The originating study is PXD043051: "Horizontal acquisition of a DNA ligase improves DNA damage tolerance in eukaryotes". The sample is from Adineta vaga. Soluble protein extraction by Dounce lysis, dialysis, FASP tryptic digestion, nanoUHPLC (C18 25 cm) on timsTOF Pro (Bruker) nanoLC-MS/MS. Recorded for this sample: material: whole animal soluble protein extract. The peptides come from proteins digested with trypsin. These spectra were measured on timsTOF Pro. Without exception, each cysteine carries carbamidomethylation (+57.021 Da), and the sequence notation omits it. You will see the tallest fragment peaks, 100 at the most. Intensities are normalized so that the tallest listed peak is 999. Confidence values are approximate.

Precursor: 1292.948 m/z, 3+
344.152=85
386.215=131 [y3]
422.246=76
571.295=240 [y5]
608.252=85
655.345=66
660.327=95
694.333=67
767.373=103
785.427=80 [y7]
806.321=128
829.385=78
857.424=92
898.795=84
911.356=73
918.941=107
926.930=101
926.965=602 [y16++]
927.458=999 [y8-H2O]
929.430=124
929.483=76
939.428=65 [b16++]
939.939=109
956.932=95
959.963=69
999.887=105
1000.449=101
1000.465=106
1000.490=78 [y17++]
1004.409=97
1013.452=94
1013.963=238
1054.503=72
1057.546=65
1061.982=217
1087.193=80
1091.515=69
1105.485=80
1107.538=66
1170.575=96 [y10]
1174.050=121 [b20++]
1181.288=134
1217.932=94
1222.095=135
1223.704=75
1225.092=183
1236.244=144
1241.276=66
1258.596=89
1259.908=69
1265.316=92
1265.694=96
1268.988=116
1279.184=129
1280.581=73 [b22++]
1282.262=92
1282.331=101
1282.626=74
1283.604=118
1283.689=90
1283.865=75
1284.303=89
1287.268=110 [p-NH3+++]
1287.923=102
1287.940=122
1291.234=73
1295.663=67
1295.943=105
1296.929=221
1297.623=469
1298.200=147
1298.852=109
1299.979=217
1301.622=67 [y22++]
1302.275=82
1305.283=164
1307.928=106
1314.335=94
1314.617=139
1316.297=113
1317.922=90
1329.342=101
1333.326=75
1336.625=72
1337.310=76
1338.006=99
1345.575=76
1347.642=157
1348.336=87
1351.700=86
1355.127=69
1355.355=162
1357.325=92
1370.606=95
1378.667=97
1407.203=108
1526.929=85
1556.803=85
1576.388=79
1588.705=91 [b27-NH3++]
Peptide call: VIMHGFTSCIECTLDLFPPQVNFPQCTIANNPR
Certainty: high, 90%
Also possible: none
Molecular formula: C170H262N46O50S4 | Backbone bonds with an ion: 9 of 32 | Observed mass: 3875.822 Da | Stretches of unproven order: V1-E11, C12-L16, P18-Q20, V21-N22, P24-C26, T27-I28, A29-N30, N31-R33